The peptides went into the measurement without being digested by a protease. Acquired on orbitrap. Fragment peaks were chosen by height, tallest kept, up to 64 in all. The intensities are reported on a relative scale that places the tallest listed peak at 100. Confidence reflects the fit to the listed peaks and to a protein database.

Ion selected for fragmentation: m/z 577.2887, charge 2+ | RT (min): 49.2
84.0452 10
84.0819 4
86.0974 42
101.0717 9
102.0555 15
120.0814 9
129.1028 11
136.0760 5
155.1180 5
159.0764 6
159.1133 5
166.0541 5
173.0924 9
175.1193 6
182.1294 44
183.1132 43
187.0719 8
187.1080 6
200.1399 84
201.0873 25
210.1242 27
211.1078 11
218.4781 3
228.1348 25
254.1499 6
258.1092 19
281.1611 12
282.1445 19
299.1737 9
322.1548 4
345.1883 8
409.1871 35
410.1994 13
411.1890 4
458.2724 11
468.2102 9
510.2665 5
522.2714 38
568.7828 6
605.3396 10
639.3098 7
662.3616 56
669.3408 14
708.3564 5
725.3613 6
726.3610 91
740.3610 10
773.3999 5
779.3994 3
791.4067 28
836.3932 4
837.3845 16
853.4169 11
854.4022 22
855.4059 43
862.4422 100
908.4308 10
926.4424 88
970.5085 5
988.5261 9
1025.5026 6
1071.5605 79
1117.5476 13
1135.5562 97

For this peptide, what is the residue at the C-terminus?
Methionine, M.

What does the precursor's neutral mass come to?
(m/z − 1.00728) × 2 = 1152.563 Da.

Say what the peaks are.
[(166.0541, "y1"), (322.1548, "y2"), (409.1871, "y3"), (522.2714, "y4"), (669.3408, "y5"), (726.3610, "y6"), (855.4059, "y7"), (926.4424, "y8"), (1025.5026, "y9"), (228.1348, "b2"), (299.1737, "b3"), (988.5261, "b9"), (345.1883, "y3-CH4SO"), (458.2724, "y4-CH4SO"), (605.3396, "y5-CH4SO"), (662.3616, "y6-CH4SO"), (708.3564, "y6-H2O"), (791.4067, "y7-CH4SO"), (862.4422, "y8-CH4SO"), (908.4308, "y8-H2O"), (210.1242, "b2-H2O"), (211.1078, "b2-NH3"), (281.1611, "b3-H2O"), (282.1445, "b3-NH3"), (411.1890, "b4-NH3"), (468.2102, "b5-NH3"), (970.5085, "b9-H2O"), (101.0717, "a1"), (200.1399, "a2"), (159.0764, "int(EG-CO)"), (173.0924, "int(AE-CO)"), (187.0719, "int(EG)"), (201.0873, "int(AE)"), (258.1092, "int(AEG)"), (84.0452, "immonium E-H2O"), (86.0974, "immonium L/I"), (102.0555, "immonium E"), (120.0814, "immonium F")]

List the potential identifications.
{"QVAEGFISRM(+15.99)": 0.99}

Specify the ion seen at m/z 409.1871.
m/z 409.1871 is assigned as y3, that is, the last 3 residues (SRM), charge 1+.

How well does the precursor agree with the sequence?
Taking 577.2871 as the calculated m/z, the error equals +2.7 ppm.

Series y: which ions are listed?
y1, y2, y3, y4, y5, y6, y7, y8 and y9.